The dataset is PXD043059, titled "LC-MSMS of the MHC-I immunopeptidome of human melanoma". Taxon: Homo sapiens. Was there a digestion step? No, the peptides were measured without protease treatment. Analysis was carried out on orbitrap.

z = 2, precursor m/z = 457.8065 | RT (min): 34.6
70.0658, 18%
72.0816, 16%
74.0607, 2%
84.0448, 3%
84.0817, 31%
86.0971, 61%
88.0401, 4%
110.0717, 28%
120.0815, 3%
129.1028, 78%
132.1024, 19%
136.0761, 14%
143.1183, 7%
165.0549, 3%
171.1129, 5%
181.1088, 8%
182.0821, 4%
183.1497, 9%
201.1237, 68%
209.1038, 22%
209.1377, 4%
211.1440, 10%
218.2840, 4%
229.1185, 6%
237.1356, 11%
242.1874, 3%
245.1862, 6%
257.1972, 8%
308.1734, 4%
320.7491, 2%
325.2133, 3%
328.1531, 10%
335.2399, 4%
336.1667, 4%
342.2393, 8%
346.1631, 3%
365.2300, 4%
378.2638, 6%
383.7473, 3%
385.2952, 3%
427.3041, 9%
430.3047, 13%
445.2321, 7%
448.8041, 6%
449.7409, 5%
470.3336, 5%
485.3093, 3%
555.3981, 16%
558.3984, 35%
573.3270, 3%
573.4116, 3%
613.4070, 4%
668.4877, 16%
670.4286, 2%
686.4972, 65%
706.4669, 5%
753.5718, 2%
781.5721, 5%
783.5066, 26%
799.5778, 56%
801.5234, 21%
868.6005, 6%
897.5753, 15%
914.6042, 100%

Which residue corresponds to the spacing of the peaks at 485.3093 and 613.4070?
Observed 128.0977, residue mass 128.0950, matched to lysine (K).

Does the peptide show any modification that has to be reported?
No, there is none to report.

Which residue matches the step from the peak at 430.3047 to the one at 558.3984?
Difference 128.0937, in line with lysine (K) (residue mass 128.0950).

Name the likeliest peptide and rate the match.
DLKKKGLI, probability 99%

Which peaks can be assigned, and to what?
| m/z | ion |
|---|---|
| 84.0817 | immonium K-NH3 |
| 86.0971 | immonium L/I |
| 88.0401 | a1 |
| 132.1024 | y1 |
| 143.1183 | internal GL-CO |
| 171.1129 | internal GL |
| 201.1237 | a2 |
| 229.1185 | b2 |
| 242.1874 | internal LK |
| 245.1862 | y2 |
| 257.1972 | internal KK |
| 335.2399 | y6-NH3^2 |
| 383.7473 | b7-NH3^2 |
| 385.2952 | internal KKK |
| 427.3041 | internal KKGL |
| 430.3047 | y4 |
| 448.8041 | parent-H2O^2 |
| 485.3093 | b4 |
| 558.3984 | y5 |
| 613.4070 | b5 |
| 670.4286 | b6 |
| 686.4972 | y6 |
| 783.5066 | b7 |
| 799.5778 | y7 |
| 914.6042 | parent |
Looks chimeric with: HAHVKPLL, 2+, precursor 457.78. Ions: b2 209.1038, y3 342.2393, b3 346.1631, b4 445.2321, y4 470.3336, b5 573.3270, y6 706.4669